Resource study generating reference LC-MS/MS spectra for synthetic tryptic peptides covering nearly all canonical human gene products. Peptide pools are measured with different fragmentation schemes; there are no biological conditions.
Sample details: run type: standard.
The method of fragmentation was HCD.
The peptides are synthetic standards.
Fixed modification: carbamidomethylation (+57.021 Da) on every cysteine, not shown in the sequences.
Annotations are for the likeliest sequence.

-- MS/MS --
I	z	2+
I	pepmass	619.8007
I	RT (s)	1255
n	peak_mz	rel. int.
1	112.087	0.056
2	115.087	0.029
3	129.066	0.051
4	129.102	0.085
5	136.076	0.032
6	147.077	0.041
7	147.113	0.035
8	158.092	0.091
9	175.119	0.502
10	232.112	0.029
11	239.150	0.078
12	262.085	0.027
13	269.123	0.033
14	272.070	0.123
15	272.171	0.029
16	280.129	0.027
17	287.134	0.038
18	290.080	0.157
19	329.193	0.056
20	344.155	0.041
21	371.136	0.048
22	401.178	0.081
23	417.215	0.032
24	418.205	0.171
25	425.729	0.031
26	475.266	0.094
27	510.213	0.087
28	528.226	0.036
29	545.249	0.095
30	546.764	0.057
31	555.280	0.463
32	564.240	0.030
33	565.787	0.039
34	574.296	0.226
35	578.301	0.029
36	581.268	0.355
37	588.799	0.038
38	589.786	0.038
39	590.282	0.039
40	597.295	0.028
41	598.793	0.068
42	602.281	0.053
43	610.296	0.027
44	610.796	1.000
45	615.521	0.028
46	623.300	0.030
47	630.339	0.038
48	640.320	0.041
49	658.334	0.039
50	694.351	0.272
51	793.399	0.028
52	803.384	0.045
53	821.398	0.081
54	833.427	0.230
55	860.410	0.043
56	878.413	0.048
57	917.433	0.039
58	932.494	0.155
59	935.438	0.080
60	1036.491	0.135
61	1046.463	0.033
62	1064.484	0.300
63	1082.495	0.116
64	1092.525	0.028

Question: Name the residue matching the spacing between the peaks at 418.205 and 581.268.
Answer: The match is tyrosine (Y): gap 163.063, residue mass 163.063.

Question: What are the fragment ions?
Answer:
y1 175.119
y4 418.205
y5 581.268
y6 694.351
y7^2 425.729
y8^2 475.266
y9^2 555.280
b2 290.080
b4 545.249
b5 658.334
b6 821.398
b7 878.413
b8 935.438
b9 1064.484
y1-NH3 158.092
y2-NH3 287.134
y3-NH3 344.155
y4-NH3 401.178
y5-NH3 564.240
y7-NH3 833.427
y7-NH3^2 417.215
y8-NH3 932.494
y9-NH3 1092.525
y9-NH3^2 546.764
b2-H2O 272.070
b3-H2O 371.136
b4-NH3 528.226
b5-H2O 640.320
b6-H2O 803.384
b7-H2O 860.410
b8-H2O 917.433
b9-H2O 1046.463
a2 262.085
a5 630.339
a6 793.399
a9 1036.491
p-H2O^2 610.796
immonium R-NH3 112.087
immonium Y 136.076

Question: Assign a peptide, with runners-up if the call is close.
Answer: ECVRIYGGER
Reliability: 99%

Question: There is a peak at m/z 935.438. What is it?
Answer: The peak at m/z 935.438 is b8: the first 8 residues (ECVRIYGG), charge 1+.

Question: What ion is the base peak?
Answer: m/z: 610.796 | Ion: p-H2O^2 | Description: the whole peptide after loss of water

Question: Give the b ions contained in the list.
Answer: b2, b4, b5, b6, b7, b8 and b9.

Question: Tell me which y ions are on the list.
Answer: y1, y4, y5, y6, y7, y8 and y9.